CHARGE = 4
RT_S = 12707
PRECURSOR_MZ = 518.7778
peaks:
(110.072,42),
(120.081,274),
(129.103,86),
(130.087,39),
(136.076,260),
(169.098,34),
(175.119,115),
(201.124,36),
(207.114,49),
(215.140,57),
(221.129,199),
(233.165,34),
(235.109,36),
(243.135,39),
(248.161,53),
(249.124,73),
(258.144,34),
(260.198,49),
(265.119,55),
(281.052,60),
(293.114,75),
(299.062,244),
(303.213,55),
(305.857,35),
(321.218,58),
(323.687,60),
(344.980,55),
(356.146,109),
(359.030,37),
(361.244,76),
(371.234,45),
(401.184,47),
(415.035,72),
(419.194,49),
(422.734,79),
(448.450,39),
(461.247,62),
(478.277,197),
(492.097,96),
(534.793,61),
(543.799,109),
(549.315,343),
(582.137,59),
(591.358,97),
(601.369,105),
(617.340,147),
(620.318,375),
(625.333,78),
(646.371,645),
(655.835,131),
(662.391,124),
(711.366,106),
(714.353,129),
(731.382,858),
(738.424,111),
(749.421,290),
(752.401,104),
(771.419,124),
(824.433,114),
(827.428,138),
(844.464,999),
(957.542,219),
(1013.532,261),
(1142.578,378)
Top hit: FKEISFAYEILNNAEKR
How sure: 99%
Alternative assignments: none in contention
PTMs: none
Calculated mass: 2071.0738 Da
Precursor error: +4.0 ppm
Matched intensity: 39%
Cleavages seen: 9 of 16
Order taken from the database: F1-F6, N13-E15
Assignments:
imm(F) 120.08
imm(Y) 136.08
y1 175.12
y2 303.21
y7²⁺ 422.73
y9-H2O²⁺ 534.79
y9²⁺ 543.80
y5 617.34
y10²⁺ 625.33
y6-NH3 714.35
y6 731.38
b6 752.40
y7-NH3 827.43
y7 844.46
y8 957.54

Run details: Species listed for the study: Homo sapiens and Toxoplasma gondii RH. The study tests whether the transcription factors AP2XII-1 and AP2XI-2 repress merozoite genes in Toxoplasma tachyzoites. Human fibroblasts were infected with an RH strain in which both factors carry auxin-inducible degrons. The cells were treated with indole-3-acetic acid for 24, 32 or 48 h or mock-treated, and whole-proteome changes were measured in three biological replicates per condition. Sample conditions: strain: RH AP2XII-1 mAID / AP2XI-2 mAID; material: infected human foreskin fibroblast cells; genotype: AP2XII-1 and AP2XI-2 conditional double knockdown (auxin-inducible degron); treatment: indole-3-acetic acid (AP2 depletion); time: 48 h; medium: DMEM with 10% fetal bovine serum. The protease here was trypsin. MS/MS acquired on Q Exactive HF.